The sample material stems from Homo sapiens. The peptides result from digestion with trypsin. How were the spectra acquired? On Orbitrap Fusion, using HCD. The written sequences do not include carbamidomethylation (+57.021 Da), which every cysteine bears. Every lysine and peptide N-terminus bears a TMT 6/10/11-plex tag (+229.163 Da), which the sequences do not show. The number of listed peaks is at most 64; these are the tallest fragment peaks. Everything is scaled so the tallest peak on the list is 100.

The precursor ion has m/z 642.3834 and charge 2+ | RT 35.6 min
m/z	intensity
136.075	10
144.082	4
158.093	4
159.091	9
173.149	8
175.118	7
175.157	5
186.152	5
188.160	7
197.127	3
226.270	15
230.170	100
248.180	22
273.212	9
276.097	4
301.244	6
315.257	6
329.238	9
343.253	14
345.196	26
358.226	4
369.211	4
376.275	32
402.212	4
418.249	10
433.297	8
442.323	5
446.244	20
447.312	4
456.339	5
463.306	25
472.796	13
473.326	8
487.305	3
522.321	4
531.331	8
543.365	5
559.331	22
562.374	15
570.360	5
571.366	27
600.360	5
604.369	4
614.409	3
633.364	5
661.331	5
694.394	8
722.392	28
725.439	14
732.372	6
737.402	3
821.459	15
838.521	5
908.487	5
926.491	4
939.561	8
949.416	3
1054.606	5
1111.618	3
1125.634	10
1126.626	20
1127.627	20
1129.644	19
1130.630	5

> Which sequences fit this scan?
DTLYVSK (near certain, 99%)

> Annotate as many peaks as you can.
- y1, 376.275
- y2, 463.306
- y3, 562.374
- y4, 725.439
- y5, 838.521
- y6, 939.561
- b1, 345.196
- b2, 446.244
- b3, 559.331
- b4, 722.392
- b5, 821.459
- b6, 908.487
- a2, 418.249
- a3, 531.331
- a4, 694.394
- imm. Y, 136.075
- whole tag, 230.170

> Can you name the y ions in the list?
y1, y2, y3, y4, y5 and y6.

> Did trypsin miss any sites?
No missed cleavages.

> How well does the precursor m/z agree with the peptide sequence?
Using the theoretical m/z of 642.3842, one obtains an error of -1.2 ppm.